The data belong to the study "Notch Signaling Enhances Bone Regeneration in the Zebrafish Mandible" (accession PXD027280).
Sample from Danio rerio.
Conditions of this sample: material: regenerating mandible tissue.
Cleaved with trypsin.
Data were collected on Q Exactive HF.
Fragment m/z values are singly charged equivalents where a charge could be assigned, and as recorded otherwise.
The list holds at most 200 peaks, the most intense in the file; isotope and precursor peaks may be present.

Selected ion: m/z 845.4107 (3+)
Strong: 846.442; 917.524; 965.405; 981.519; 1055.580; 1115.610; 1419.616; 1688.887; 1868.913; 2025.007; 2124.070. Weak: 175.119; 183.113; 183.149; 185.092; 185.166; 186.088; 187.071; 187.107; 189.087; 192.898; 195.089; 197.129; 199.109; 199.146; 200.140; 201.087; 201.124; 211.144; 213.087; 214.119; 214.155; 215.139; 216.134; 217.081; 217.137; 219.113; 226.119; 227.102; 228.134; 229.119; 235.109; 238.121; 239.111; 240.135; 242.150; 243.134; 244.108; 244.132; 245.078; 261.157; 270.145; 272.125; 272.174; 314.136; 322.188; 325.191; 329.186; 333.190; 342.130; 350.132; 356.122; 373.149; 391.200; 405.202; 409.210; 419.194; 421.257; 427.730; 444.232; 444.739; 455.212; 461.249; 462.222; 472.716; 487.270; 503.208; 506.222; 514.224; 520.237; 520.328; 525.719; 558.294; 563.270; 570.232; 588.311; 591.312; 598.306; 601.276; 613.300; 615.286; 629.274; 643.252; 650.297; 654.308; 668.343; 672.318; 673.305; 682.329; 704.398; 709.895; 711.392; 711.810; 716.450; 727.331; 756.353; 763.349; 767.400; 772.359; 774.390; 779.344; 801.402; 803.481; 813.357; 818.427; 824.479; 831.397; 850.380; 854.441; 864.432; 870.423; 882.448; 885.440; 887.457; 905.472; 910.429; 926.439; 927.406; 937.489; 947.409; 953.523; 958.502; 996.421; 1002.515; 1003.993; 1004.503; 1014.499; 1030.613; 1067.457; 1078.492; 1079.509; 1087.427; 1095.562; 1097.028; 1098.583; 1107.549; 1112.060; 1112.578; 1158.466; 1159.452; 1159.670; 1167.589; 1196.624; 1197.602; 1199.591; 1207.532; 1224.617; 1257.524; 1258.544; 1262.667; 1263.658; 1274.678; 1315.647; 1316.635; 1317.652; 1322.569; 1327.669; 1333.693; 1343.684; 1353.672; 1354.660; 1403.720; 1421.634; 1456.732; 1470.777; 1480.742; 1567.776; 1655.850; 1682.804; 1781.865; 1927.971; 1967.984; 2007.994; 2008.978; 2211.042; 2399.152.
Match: KLDSFLNSPLPDEIDAESTGEEK
Confidence: firm, 99%
Molecular formula: C109H172N26O43
Precursor mass error: +1.2 ppm
Bonds covered: 14 of 22
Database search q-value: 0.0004
Protein: Chloride intracellular channel protein (clic5a, Q5U3P5)
Residues: 143-165
Protein's organism: Danio rerio
Precursor neutral mass: 2533.210 Da
Order taken from the database: K1-F5, N7-S8, P9-L10, E21-K23
Labelled peaks:
mz,ion
342.130,int(PDE)
350.132,int(DSF)
405.202,y3
444.232,b8-H2O++
455.212,int(LPDE)
462.222,y4
563.270,y5
591.312,b5
650.297,y6
704.398,b6
779.344,y7
850.380,y8
887.457,b8-H2O
905.472,b8
965.405,y9
1078.492,y10
1098.583,b10-NH3
1115.610,b10
1207.532,y11
1322.569,y12
1419.616,y13
1456.732,b13